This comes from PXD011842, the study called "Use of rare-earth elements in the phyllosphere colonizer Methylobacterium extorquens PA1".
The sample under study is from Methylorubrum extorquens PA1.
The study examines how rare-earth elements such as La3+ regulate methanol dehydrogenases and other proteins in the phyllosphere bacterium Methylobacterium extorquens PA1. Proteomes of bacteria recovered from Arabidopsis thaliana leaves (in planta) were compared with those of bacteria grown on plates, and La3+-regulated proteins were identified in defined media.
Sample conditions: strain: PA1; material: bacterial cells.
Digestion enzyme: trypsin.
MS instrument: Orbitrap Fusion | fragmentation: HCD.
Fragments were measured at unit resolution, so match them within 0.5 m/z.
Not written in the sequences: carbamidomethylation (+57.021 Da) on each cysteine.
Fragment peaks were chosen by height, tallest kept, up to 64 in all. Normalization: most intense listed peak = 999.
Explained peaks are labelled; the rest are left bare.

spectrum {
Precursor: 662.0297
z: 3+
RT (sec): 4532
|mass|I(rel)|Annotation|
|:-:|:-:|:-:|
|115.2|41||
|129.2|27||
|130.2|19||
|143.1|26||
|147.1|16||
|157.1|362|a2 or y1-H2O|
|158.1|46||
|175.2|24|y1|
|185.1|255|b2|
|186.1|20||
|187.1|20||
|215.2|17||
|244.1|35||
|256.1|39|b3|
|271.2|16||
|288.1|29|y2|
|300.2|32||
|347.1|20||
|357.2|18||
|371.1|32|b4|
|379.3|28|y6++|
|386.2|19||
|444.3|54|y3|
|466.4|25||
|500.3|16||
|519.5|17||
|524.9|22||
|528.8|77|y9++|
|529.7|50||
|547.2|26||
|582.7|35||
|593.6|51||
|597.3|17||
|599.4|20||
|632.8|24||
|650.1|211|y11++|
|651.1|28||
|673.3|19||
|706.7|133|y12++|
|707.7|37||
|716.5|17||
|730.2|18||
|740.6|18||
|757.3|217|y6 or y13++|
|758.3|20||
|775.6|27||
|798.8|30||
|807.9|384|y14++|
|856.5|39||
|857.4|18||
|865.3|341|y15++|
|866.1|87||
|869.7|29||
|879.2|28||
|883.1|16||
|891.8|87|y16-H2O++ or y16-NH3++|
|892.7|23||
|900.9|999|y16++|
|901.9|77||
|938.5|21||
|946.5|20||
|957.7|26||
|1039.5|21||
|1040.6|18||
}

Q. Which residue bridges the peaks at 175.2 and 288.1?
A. Taking the difference yields 112.9, in agreement with leucine or isoleucine (L/I), residue mass 113.1.

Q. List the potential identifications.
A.
* ALADTTILEGLETPDRLR	confident